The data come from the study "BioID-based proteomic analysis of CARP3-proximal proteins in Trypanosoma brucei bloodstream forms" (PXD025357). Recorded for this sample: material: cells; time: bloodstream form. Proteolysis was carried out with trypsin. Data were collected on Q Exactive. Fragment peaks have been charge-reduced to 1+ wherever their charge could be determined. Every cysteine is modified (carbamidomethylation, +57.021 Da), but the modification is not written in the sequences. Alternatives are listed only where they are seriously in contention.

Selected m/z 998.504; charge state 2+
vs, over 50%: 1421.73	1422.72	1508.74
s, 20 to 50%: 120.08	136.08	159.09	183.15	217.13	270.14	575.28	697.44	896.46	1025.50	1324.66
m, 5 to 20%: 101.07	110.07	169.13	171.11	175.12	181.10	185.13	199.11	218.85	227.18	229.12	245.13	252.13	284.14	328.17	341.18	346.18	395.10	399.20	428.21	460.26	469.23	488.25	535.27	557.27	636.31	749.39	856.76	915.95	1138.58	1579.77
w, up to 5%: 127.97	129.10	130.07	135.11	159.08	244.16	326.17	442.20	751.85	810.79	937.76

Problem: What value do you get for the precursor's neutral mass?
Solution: The expression (m/z − 1.00728) × 2 evaluates to 1994.993 Da.

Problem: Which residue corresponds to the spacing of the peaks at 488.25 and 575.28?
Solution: gap=87.03; residue=serine (S); residue mass=87.03

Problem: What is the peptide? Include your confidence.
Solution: FPTAASPWLEFLTSCLR
Probability: 0.99

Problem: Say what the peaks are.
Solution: 120.08: imm(F), 159.09: imm(W), 171.11: internal-PT-CO, 175.12: y1, 181.10: internal-PT-H2O, 199.11: internal-PT, 217.13: a2, 245.13: b2, 252.13: internal-PTA-H2O, 270.14: internal-PTA, 328.17: b3-H2O, 341.18: internal-PTAA, 346.18: b3, 399.20: b4-H2O, 428.21: internal-PTAAS, 460.26: a5, 488.25: b5, 535.27: y4, 557.27: b6-H2O, 575.28: b6, 636.31: y5, 749.39: y6, 896.46: y7, 915.95: y16-H2O²⁺, 1025.50: y8, 1138.58: y9, 1324.66: y10, 1421.73: y11, 1508.74: y12, 1579.77: y13

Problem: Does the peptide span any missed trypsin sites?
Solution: The peptide contains none.

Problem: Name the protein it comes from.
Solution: cyclin-dependent kinase (Tb11.01.8550, Q381A7), residues 252 to 268.